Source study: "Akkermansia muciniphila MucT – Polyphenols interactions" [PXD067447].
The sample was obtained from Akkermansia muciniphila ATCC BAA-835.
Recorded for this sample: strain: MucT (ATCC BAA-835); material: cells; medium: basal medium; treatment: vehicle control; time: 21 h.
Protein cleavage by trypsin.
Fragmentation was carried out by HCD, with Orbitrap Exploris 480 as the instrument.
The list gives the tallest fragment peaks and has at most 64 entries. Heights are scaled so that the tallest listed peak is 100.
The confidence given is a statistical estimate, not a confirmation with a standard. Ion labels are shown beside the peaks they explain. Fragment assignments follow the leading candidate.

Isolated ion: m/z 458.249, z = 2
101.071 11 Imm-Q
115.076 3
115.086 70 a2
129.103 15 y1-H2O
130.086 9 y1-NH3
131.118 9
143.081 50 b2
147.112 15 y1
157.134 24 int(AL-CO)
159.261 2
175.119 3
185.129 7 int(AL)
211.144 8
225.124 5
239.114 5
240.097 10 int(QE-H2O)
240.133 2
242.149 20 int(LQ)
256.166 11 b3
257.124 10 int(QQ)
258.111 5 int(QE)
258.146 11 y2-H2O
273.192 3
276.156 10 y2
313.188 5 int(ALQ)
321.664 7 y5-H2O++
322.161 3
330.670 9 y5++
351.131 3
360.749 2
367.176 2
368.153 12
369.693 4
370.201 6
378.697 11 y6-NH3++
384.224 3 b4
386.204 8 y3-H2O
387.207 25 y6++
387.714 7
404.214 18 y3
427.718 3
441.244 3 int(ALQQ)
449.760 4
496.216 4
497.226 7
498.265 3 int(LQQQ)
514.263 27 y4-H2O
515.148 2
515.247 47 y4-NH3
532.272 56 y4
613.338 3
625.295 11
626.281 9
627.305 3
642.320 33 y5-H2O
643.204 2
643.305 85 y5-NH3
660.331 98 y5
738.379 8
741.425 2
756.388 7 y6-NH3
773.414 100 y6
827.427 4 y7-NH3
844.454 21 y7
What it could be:
  AALQQQEK [very strong]
Elemental formula: C38H66N12O14
Intensity explained: 86%
Backbone bonds with an ion: 7 of 7
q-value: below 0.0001
Species: Akkermansia muciniphila
Observed mass: 914.483 Da